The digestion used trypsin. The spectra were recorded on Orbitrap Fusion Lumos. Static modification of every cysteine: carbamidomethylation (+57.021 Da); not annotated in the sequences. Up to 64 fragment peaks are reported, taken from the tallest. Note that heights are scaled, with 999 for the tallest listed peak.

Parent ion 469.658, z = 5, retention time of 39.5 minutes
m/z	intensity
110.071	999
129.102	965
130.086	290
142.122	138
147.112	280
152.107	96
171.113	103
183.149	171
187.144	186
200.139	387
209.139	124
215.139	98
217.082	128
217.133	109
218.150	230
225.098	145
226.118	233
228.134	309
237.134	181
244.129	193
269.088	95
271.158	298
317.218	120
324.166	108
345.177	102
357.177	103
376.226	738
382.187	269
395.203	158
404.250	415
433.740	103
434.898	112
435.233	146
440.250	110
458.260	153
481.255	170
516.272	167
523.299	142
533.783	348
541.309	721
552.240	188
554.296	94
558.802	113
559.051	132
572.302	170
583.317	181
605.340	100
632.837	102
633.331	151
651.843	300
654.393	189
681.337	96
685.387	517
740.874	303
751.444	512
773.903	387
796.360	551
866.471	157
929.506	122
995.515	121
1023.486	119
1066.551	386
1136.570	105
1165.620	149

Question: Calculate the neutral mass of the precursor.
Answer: 2343.254 Da, where the mass equals 5 times (m/z − 1.00728).

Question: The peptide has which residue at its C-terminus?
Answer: Lysine, symbol K.

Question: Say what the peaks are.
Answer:
  147.11 y1
  218.15 y2
  317.22 y3
  404.25 y4
  541.31 y5
  271.16 y5++
  654.39 y6
  751.44 y7
  376.23 y7++
  866.47 y8
  433.74 y8++
  995.52 y9
  1066.55 y10
  533.78 y10++
  1165.62 y11
  583.32 y11++
  651.84 y12++
  434.90 y12+++
  773.90 y14++
  516.27 y14+++
  215.14 b2
  458.26 b4
  685.39 b6
  129.10 y1-H2O
  130.09 y1-NH3
  200.14 y2-H2O
  523.30 y5-H2O
  440.25 b4-H2O
  187.14 a2
  171.11 int(VA)
  209.14 int(HV-CO)
  217.08 int(TD)
  225.10 int(HS)
  228.13 int(IN)
  237.13 int(HV)
  244.13 int(DK)
  324.17 int(HSV)
  345.18 int(TDK)
  382.19 int(PFH)
  395.20 int(HSVA)
  435.23 int(PLHS)
  481.26 int(PFHV)
  605.34 int(PLHSVA)
  681.34 int(PFHVAE)
  110.07 H immonium

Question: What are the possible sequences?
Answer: {"LTDKINIPFHVAEDPLHSVAK": 0.99}

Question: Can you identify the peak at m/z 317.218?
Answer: The annotation at m/z 317.218 is y3, which stands for the last 3 residues (VAK), charge 1+.